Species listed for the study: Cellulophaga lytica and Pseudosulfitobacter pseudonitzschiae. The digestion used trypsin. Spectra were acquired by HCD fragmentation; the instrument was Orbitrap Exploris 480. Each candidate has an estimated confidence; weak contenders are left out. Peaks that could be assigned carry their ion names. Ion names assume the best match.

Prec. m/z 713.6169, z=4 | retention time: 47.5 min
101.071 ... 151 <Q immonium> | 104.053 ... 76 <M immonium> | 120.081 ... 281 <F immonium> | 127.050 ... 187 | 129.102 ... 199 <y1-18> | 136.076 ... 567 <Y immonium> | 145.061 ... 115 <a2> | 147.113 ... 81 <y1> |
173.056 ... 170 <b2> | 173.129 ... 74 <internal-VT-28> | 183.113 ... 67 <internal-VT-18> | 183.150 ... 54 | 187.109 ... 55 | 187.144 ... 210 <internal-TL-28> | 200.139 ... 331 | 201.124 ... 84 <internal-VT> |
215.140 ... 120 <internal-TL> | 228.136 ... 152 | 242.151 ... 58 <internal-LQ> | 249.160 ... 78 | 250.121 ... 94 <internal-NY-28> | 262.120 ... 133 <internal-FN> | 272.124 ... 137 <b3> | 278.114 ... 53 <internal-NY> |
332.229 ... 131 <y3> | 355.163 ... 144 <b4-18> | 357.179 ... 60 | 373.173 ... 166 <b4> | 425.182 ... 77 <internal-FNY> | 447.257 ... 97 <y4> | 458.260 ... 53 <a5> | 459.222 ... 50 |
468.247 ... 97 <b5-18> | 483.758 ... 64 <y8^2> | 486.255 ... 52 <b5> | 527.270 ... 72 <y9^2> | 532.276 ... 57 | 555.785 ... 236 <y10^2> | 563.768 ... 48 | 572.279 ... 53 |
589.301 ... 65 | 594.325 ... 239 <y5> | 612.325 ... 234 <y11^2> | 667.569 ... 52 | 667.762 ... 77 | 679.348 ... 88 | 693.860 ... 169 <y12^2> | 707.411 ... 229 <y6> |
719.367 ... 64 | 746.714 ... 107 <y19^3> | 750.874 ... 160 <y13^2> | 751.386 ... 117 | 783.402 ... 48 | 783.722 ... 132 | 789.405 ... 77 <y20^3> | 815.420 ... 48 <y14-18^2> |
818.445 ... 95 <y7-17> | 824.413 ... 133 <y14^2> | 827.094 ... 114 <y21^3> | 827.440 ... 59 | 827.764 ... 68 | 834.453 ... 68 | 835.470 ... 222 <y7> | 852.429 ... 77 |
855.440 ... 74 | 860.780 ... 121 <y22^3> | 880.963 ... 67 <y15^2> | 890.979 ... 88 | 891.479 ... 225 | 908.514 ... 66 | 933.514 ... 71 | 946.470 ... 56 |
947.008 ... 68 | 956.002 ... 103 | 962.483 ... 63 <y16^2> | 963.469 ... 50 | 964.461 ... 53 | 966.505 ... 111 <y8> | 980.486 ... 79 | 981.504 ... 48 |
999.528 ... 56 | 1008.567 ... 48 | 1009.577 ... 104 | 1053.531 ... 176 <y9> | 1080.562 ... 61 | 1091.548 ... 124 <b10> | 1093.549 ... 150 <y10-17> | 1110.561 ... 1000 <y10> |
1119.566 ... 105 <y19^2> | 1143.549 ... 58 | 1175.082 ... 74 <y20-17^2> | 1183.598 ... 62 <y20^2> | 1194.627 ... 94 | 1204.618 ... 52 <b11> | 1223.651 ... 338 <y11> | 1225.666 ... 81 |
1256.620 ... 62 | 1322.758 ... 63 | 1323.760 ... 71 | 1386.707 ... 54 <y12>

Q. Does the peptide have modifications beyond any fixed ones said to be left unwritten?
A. None.

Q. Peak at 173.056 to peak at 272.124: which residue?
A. Subtraction gives 99.068, which matches the residue mass of valine (V) (99.068).

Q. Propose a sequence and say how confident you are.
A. GDVTLQGEKYLFNYLGSMQLFDGKK, very strong, 99%

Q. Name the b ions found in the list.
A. b2, b3, b4, b5, b10 and b11.

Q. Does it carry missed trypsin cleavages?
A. The chain stayed uncut after K9 and K24, which makes 2.

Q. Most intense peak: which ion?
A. m/z 1110.561, ion y10, the last 10 residues (GSMQLFDGKK), charge 1+.